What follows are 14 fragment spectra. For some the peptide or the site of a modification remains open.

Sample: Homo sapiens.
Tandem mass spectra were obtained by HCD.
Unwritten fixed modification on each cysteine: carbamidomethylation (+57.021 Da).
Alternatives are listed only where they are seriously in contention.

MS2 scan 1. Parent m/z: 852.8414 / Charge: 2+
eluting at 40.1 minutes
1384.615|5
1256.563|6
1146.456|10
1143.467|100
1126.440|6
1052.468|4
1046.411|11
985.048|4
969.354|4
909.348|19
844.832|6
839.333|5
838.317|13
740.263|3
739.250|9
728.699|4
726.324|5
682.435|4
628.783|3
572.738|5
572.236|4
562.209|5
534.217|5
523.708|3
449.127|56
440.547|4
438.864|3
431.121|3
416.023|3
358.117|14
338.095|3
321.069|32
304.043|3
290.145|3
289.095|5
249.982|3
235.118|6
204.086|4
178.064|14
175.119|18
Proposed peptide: CCQLPHAVCCEDR, 99%
Calculated mass: 1703.6637 Da; Intensity explained: 76%; Organism: Homo sapiens
Fragment matches: 1143.467 -> y9; 449.127 -> b3; 321.069 -> b2; 909.348 -> y7; 175.119 -> y1; 838.317 -> y6; 1046.411 -> y8; 739.250 -> y5; 235.118 -> int PH; 1256.563 -> y10; 1126.440 -> b9; 562.209 -> b4; 289.095 -> int CQ; 1384.615 -> y11; 572.738 -> y9 2+ 13C; 534.217 -> a4; 572.236 -> y9 2+; 431.121 -> b3-H2O; 523.708 -> y8 2+; 628.783 -> y10 2+; 290.145 -> y2

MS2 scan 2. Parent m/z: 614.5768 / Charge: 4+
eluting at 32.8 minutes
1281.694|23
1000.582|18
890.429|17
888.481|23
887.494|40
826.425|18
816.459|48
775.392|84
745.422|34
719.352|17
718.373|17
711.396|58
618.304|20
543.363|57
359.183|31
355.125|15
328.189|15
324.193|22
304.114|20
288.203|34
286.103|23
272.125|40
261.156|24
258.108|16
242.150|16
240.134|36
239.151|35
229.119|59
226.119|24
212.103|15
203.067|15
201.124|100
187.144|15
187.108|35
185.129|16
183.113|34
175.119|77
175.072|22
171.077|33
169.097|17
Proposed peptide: VETEANGGLVEKEVLAASDAALLR, 90%
Calculated mass: 2454.2966 Da; Intensity explained: 38%; Organism: Homo sapiens
Fragment matches: 201.124 -> a2; 175.119 -> y1; 229.119 -> b2; 543.363 -> y5; 816.459 -> y8; 887.494 -> y9; 288.203 -> y2; 745.422 -> y7; 1000.582 -> y10; 258.108 -> int DAA

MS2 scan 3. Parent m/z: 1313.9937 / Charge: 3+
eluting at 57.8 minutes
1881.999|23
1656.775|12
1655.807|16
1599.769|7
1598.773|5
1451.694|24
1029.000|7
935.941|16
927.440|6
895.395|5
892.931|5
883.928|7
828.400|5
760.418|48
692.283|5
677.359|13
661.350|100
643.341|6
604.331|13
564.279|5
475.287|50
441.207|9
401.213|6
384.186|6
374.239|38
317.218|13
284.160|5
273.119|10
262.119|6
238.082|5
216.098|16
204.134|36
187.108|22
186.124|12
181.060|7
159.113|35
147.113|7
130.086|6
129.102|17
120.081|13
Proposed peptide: GHFGFECLPNQLVSRSIRQGFTFNILCVGETGIGK as its M+1 isotope, 25% or GHFGFECLPNQLVSRSIRQGFTFN(+0.98)ILCVGETGIGK, 10% or GHFGFECLPN(+0.98)QLVSRSIRQGFTFNILCVGETGIGK, 10% or GHFGFECLPNQLVSRSIRQ(+0.98)GFTFNILCVGETGIGK, 5%
Fragment matches, assuming the first: 661.350 -> y7; 475.287 -> y5; 760.418 -> y8; 374.239 -> y4; 204.134 -> y2; 159.113 -> y3 2+; 187.108 -> y2-NH3; 129.102 -> y1-H2O; 120.081 -> immonium F; 317.218 -> y3; 604.331 -> y6; 186.124 -> y2-H2O; 147.113 -> y1; 130.086 -> y1-NH3; 643.341 -> y7-H2O; 262.119 -> int FN

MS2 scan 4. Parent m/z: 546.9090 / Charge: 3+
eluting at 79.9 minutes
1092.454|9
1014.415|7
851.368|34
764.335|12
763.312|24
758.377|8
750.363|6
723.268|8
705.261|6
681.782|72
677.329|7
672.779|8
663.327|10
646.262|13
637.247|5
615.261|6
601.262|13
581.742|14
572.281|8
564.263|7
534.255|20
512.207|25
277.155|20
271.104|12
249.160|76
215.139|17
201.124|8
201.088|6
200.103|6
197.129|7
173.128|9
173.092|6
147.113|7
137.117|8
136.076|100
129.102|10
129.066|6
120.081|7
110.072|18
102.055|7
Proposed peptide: LYAESYERDPSGHD, 99%
Calculated mass: 1637.6958 Da; Intensity explained: 63%; Organism: Homo sapiens
Fragment matches: 136.076 -> immonium Y; 249.160 -> a2; 681.782 -> y12 2+; 512.207 -> y5; 763.312 -> y13 2+; 277.155 -> b2; 110.072 -> immonium H; 581.742 -> y10 2+; 646.262 -> y11 2+; 271.104 -> y2; 672.779 -> y12-H2O 2+; 564.263 -> b5; 102.055 -> immonium E; 173.092 -> int AE-CO; 201.088 -> int AE

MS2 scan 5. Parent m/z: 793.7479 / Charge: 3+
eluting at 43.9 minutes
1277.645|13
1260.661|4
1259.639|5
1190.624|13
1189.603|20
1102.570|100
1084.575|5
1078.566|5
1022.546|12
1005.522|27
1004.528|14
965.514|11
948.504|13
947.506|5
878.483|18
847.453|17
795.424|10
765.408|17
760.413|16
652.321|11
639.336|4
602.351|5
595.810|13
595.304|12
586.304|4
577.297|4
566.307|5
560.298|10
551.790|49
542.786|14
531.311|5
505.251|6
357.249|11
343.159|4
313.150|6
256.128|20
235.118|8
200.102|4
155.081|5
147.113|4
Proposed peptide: AQPHAFLLSGPASPGTSSAASSPLK, 99%
Calculated mass: 2378.2230 Da; Intensity explained: 97%; Organism: Homo sapiens
Fragment matches: 1102.570 -> y12; 551.790 -> y12 2+; 1005.522 -> y11; 256.128 -> int PAS; 1189.603 -> y13; 878.483 -> b8; 765.408 -> b7; 847.453 -> y9; 760.413 -> y8; 542.786 -> y12-H2O 2+; 1004.528 -> b10-H2O; 595.810 -> b12 2+; 1190.624 -> b12; 948.504 -> y10; 1277.645 -> b13; 1022.546 -> b10; 595.304 -> y13 2+; 965.514 -> b9; 357.249 -> y3; 652.321 -> b6; 560.298 -> b11 2+; 235.118 -> int PH; 313.150 -> int SGPA; 505.251 -> b5; 155.081 -> int GP; 602.351 -> y6; 566.307 -> int PHAFL; 531.311 -> y5; 1259.639 -> b13-H2O; 947.506 -> b9-H2O; 1084.575 -> y12-H2O; 200.102 -> b2; 586.304 -> y13-H2O 2+; 343.159 -> int SPGT; 1260.661 -> y14; 639.336 -> b13 2+; 147.113 -> y1

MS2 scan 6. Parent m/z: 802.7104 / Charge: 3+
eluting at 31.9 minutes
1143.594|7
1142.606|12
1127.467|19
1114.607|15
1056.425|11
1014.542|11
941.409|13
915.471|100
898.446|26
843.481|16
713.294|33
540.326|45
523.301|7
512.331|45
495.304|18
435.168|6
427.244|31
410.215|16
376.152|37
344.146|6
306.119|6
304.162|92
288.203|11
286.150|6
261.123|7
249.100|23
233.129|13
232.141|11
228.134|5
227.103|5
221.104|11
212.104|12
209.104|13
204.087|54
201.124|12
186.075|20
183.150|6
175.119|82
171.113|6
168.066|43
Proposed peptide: RAAQLPYDVQHADIDYMDER, 99%
Calculated mass: 2405.1070 Da; Intensity explained: 71%; Organism: Homo sapiens
Fragment matches: 915.471 -> b8; 304.162 -> y2; 175.119 -> y1; 512.331 -> a5; 540.326 -> b5; 376.152 -> int PYD; 713.294 -> y5; 427.244 -> b4; 898.446 -> b8-NH3; 1127.467 -> y9; 410.215 -> b4-NH3; 1114.607 -> a10; 209.104 -> int HA; 233.129 -> int PY-CO; 941.409 -> y7; 1142.606 -> b10; 1014.542 -> b9; 1056.425 -> y8; 261.123 -> int PY; 523.301 -> b5-NH3; 344.146 -> int DID; 286.150 -> y2-H2O; 228.134 -> int VQ

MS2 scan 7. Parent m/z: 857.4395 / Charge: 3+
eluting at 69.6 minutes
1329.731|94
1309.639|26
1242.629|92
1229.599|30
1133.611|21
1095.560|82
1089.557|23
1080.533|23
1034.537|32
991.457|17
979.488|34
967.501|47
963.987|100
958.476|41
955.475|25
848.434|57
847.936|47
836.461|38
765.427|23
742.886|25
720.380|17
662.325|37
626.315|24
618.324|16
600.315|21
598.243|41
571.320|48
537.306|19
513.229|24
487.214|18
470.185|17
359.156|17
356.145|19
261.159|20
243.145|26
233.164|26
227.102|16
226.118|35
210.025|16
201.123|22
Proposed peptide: SGVN(+0.98)ATLPEENQPVVFNHVYNIK, 75% or SGVNATLPEENQPVVFNHVYNIK as its M+1 isotope, 15%
Either deamidation, or the instrument picked a heavier isotope.
Organism: Homo sapiens
Fragment matches, assuming the first: 963.987 -> y16 2+; 1329.731 -> y11; 598.243 -> int PEENQ; 226.118 -> b3-H2O; 1034.537 -> y8; 955.475 -> y16-NH3 2+; 513.229 -> b6-H2O; 626.315 -> b7-H2O; 1133.611 -> y9; 356.145 -> int PEE; 537.306 -> y4; 359.156 -> b4; 470.185 -> int PEEN

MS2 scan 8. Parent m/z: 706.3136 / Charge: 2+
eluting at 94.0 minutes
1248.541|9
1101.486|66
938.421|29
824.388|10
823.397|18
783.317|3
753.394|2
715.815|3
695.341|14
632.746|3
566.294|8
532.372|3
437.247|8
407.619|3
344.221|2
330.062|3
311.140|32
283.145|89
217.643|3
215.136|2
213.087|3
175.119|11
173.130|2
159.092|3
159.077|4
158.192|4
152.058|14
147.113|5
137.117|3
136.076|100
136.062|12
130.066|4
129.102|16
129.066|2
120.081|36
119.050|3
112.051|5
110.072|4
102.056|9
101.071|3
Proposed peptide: YFYN(+0.98)QEEYVR, 90% or YFYNQ(+0.98)EEYVR, 10%
Too few site-determining ions to place the modification firmly.
Calculated mass: 1410.6092 Da; Intensity explained: 78%
Fragment matches, assuming the first: 136.076 -> immonium Y; 283.145 -> a2; 1101.486 -> y8; 120.081 -> immonium F; 311.140 -> b2; 938.421 -> y7; 823.397 -> y6; 695.341 -> y5; 175.119 -> y1; 1248.541 -> y9; 102.056 -> immonium E; 566.294 -> y4; 437.247 -> y3; 101.071 -> immonium Q

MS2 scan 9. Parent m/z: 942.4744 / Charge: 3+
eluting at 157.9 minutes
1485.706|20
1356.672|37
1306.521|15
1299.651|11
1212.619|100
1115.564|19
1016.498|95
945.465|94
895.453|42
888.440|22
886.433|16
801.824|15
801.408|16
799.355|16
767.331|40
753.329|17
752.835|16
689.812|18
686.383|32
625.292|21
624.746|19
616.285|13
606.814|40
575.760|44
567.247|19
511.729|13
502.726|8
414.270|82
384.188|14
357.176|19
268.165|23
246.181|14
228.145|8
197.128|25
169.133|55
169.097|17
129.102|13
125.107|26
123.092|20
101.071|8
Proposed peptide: PSKRACASPSAQVEGSPVAGSDGSQPAVK, 90%
Calculated mass: 2824.3774 Da; Intensity explained: 67%; Organism: Homo sapiens
Fragment matches: 1212.619 -> y13; 1016.498 -> y11; 945.465 -> y10; 414.270 -> y4; 169.133 -> int PV-CO; 606.814 -> y13 2+; 1356.672 -> y15; 686.383 -> y7; 197.128 -> int PV; 268.165 -> int PVA; 888.440 -> y9; 1485.706 -> y16; 1115.564 -> y12; 357.176 -> int QVE; 169.097 -> int PA; 801.408 -> y8; 246.181 -> y2; 384.188 -> int PSAQ; 129.102 -> y1-H2O; 1299.651 -> y14; 228.145 -> int RA; 101.071 -> immonium Q

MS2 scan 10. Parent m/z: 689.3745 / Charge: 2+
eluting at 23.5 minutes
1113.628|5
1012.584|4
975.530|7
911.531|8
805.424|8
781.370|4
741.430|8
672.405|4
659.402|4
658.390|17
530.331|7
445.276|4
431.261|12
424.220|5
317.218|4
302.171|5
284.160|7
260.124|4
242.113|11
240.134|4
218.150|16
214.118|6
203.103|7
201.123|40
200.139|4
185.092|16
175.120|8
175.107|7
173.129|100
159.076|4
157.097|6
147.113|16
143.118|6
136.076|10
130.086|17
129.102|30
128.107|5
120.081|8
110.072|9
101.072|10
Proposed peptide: TVTTGLM(+15.99)GAVNVAK, 99%
Calculated mass: 1376.7334 Da; Intensity explained: 80%; Organism: Homo sapiens
Fragment matches: 173.129 -> a2; 201.123 -> b2; 129.102 -> y1-H2O; 658.390 -> y7; 130.086 -> y1-NH3; 218.150 -> y2; 185.092 -> int TT-H2O; 147.113 -> y1; 431.261 -> y4; 242.113 -> int TTG-H2O; 911.531 -> y10-CH4SO; 741.430 -> y8-CH4SO; 805.424 -> y8; 975.530 -> y10; 284.160 -> b3-H2O; 203.103 -> int TT; 530.331 -> y5; 175.107 -> int TT-CO; 214.118 -> int VN; 1113.628 -> y12-CH4SO; 302.171 -> b3; 1012.584 -> y11-CH4SO; 260.124 -> int TTG; 317.218 -> y3; 159.076 -> int TG; 200.139 -> y2-H2O

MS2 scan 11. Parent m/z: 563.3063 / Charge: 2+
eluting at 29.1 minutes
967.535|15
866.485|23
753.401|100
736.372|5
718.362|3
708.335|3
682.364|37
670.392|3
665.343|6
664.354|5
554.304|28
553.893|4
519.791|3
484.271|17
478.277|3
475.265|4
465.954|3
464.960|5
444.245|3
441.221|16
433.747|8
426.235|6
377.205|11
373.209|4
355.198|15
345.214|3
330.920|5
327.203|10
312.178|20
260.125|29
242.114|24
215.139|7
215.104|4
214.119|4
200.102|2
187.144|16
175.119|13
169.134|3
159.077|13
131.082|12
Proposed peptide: SATIAQIEHR, 99%
Calculated mass: 1124.5938 Da; Intensity explained: 90%; Organism: Homo sapiens
Fragment matches: 753.401 -> y6; 682.364 -> y5; 260.125 -> b3; 554.304 -> y4; 242.114 -> b3-H2O; 866.485 -> y7; 312.178 -> y2; 484.271 -> y8 2+; 187.144 -> int TI-CO; 441.221 -> y3; 355.198 -> b4-H2O; 967.535 -> y8; 175.119 -> y1; 159.077 -> b2; 131.082 -> a2; 377.205 -> y6 2+; 433.747 -> y7 2+; 215.139 -> int TI; 426.235 -> b5-H2O; 665.343 -> y5-NH3; 736.372 -> y6-NH3; 664.354 -> y5-H2O; 373.209 -> b4; 475.265 -> y8-H2O 2+; 444.245 -> b5; 519.791 -> y9 2+; 345.214 -> a4; 200.102 -> int AQ

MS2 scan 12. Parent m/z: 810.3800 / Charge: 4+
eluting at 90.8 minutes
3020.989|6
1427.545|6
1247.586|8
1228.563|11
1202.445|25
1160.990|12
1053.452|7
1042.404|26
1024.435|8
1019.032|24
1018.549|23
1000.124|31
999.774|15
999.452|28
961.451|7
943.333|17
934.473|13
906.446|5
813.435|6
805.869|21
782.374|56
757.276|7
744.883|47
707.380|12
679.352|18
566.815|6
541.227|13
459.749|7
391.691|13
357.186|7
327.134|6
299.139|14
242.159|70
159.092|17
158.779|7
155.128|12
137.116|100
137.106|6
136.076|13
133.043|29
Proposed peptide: (+42.01)-AQLHAPPHFYKCKERMCRGKIYDMC, 60%
Fragment matches: 133.043 -> immonium C(cam); 805.869 -> prec-H2O 4+; 136.076 -> immonium Y

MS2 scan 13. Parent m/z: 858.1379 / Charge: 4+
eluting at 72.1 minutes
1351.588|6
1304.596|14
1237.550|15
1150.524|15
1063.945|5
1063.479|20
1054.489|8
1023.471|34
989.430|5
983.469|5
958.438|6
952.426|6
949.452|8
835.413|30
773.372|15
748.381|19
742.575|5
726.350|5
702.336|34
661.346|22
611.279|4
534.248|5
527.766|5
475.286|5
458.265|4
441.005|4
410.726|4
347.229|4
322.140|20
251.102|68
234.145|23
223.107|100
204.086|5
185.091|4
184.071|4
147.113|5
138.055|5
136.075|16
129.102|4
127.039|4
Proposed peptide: SYAPAPHPMAPPSPSTNSSSNNSSNNSSGEQLSK, 90%
Calculated mass: 3428.5175 Da; Intensity explained: 78%; Organism: Homo sapiens
Fragment matches: 223.107 -> a2; 251.102 -> b2; 1023.471 -> b10; 835.413 -> y8; 234.145 -> y2; 661.346 -> y6; 1063.479 -> y21 2+; 322.140 -> b3; 748.381 -> y7; 136.075 -> immonium Y; 1237.550 -> y12; 1150.524 -> y11; 1304.596 -> b13; 949.452 -> y9; 1351.588 -> y13; 952.426 -> b9; 534.248 -> int PHPMA; 147.113 -> y1; 475.286 -> y4; 347.229 -> y3; 129.102 -> y1-H2O; 185.091 -> int PS; 458.265 -> y4-NH3

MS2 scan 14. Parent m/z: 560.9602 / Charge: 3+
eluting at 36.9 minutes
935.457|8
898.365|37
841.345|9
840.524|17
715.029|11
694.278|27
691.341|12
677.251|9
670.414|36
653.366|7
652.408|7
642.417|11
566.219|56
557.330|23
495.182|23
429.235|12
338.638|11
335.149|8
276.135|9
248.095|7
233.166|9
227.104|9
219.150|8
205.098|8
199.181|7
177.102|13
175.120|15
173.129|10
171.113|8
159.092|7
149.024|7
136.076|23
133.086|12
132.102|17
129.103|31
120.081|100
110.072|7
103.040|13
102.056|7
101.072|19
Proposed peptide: KITDVIIGFQACCR, 99%
Calculated mass: 1679.8487 Da; Intensity explained: 67%; Organism: Homo sapiens
Fragment matches: 120.081 -> immonium F; 566.219 -> y4; 898.365 -> y7; 670.414 -> b6; 694.278 -> y5; 495.182 -> y3; 557.330 -> b5; 101.072 -> immonium Q; 840.524 -> b8; 175.120 -> y1; 177.102 -> int GF-CO; 429.235 -> int ITDV; 642.417 -> a6; 677.251 -> y5-NH3; 841.345 -> y6; 276.135 -> int FQ; 335.149 -> y2; 171.113 -> int IG; 205.098 -> int GF; 652.408 -> b6-H2O; 248.095 -> y3 2+